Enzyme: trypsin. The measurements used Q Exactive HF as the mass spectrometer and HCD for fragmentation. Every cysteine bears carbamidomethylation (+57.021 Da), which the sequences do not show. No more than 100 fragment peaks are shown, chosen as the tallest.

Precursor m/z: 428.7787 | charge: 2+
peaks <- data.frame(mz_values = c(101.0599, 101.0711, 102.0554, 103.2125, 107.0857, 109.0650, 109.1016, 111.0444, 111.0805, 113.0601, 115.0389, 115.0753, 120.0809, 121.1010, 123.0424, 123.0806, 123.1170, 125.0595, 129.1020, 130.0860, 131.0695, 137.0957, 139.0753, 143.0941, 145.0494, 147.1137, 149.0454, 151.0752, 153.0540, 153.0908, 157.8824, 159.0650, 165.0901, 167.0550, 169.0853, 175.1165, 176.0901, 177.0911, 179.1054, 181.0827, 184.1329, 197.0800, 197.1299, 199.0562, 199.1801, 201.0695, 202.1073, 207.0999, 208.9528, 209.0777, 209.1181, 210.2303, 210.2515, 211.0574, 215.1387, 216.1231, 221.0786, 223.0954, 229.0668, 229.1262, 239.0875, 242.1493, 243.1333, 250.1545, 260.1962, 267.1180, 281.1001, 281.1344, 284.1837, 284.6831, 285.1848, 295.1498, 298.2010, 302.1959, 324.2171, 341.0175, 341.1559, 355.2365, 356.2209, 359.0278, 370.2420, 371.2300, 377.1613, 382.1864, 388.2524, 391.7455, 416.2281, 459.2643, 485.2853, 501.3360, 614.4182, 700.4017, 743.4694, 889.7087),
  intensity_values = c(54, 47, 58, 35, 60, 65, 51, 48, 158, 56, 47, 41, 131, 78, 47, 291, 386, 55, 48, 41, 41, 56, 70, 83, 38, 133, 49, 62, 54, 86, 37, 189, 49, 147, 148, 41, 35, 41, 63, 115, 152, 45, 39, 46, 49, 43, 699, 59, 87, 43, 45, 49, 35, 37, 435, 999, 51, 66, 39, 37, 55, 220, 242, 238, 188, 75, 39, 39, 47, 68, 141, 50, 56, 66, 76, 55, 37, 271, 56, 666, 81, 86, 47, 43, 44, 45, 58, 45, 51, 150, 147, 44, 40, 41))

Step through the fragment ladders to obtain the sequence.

Precursor at m/z 428.7787 and 2+, hence neutral mass 855.543 Da.

The y-ion series, read from the C-terminus, with a start of 19.018 (water plus a proton):
y1 147.1137: +128.0959 = K
y2 260.1962: +113.0825 = L/I
y3 388.2524: +128.0562 = Q
y4 501.3360: +113.0836 = L/I
y5 614.4182: +113.0822 = L/I
y6 743.4694: +129.0512 = E
Whole peptide (MH+) minus the last y ion: 113.08 = L/I

b series, reading in from the N-terminus, initial value a proton (1.007):
b2 243.1333: +242.1260 = a gap consistent with E + L/I, or K + N
b3 356.2209: +113.0876 = L/I

Sequence matched: LEILQIK (theoretical mass 855.543 Da). Caveat: nothing in these steps tells L from I.

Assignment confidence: very high, 98%
Peak annotations: immonium Q = 101.0711; immonium E = 102.0554; y1-18 = 129.1020; y1-17 = 130.0860; y1 = 147.1137; a2 = 215.1387; b2 = 243.1333; y2 = 260.1962; b3 = 356.2209; y3-18 = 370.2420; y3-17 = 371.2300; y3 = 388.2524; y4 = 501.3360; y5 = 614.4182; y6 = 743.4694